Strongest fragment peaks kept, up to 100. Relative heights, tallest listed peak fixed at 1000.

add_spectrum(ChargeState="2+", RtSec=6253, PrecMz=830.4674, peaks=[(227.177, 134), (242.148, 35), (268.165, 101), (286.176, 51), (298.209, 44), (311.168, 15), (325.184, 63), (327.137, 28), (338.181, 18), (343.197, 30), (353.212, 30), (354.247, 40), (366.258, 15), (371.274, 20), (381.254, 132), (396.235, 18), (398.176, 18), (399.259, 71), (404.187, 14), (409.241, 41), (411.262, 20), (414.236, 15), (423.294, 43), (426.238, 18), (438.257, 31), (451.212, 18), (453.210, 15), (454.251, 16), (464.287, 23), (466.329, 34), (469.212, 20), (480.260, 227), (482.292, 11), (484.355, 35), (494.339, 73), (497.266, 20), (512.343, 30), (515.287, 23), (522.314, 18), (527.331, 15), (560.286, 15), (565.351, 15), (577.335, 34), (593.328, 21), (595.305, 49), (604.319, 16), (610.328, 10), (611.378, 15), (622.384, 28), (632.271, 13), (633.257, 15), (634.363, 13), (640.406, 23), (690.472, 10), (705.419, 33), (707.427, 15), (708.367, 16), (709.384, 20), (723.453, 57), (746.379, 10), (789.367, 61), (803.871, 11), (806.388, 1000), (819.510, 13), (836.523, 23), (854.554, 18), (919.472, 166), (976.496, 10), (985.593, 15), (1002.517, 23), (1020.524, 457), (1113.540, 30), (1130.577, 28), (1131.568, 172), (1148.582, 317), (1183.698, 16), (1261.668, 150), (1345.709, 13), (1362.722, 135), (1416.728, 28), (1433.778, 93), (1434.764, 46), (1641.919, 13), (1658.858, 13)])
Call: ILATLQTIPNDAAYR
Estimated confidence: firm, 99%
Alternative assignments: none
Modified residues: none
Monoisotopic mass: 1658.8992 Da
Error: +12.7 ppm
Explained intensity: 76%
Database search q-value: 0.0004
Precursor neutral mass: 1658.920 Da
Stretches of unproven order: P9-D11, Y14-R15
Peaks accounted for:
* 806.388 = y7+
* 1020.524 = y9+
* 1148.582 = y10+
* 480.260 = y4+
* 1131.568 = y10-NH3+
* 919.472 = y8+
* 1261.668 = y11+
* 1362.722 = y12+
* 227.177 = b2+
* 381.254 = b4-H2O+
* 268.165 = int(LAT-H2O)
* 494.339 = b5-H2O+
* 399.259 = b4+
* 789.367 = y7-NH3+
* 723.453 = b7-H2O+
* 286.176 = int(LAT)
* 298.209 = b3+
* 484.355 = a5+
* 343.197 = int(TLQ)
* 512.343 = b5+
* 1416.728 = y13-NH3+
* 622.384 = b6-H2O+
* 1130.577 = y10-H2O+
* 640.406 = b6+
* 836.523 = b8-H2O+
* 1002.517 = y9-H2O+
* 338.181 = y2+
* 426.238 = int(TIPN)
* 854.554 = b8+
* 708.367 = y13-H2O++
* 414.236 = int(ATLQ)
* 632.271 = int(PNDAAY)
* 1345.709 = y12-NH3+

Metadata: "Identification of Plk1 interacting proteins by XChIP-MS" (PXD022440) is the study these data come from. This one is from Xenopus laevis. The protease used was trypsin. Mass spectrometer: TripleTOF 4600.